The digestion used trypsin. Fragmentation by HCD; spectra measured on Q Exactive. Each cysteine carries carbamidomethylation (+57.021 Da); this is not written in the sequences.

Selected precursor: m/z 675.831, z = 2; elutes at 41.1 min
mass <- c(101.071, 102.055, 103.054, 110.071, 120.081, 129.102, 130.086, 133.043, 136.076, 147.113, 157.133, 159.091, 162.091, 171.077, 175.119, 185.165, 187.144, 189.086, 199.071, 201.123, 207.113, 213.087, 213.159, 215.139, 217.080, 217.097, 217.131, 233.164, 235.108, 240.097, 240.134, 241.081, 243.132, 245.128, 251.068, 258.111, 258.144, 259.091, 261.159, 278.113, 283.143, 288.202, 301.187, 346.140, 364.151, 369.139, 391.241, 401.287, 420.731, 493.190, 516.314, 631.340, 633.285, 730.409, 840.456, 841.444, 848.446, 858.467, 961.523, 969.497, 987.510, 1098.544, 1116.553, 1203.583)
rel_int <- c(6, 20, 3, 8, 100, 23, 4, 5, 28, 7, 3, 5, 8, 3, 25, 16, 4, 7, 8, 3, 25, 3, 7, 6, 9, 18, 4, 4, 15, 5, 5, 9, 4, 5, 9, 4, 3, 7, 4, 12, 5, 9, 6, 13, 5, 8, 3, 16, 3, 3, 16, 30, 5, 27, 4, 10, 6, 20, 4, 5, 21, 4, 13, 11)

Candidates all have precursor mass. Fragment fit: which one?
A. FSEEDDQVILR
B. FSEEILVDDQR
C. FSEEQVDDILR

Answer: C (FSEEQVDDILR). Count of matched b and y ions: 10 for A, 8 for B and 13 for C.

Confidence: secure
Peak identities:
- 101.07: immonium Q
- 102.06: immonium E
- 120.08: immonium F
- 175.12: y1
- 189.09: internal-SE-CO
- 199.07: internal-SE-H2O
- 207.11: a2
- 217.08: internal-SE
- 217.10: b2-H2O
- 235.11: b2
- 240.10: internal-EQ-H2O
- 241.08: internal-EE-H2O
- 258.11: internal-EQ
- 259.09: internal-EE
- 288.20: y2
- 346.14: b3-H2O
- 364.15: b3
- 401.29: y3
- 420.73: y7-H2O²⁺
- 493.19: b4
- 516.31: y4
- 631.34: y5
- 730.41: y6
- 840.46: y7-H2O
- 841.44: y7-NH3
- 858.47: y7
- 969.50: y8-H2O
- 987.51: y8
- 1098.54: y9-H2O
- 1116.55: y9
- 1203.58: y10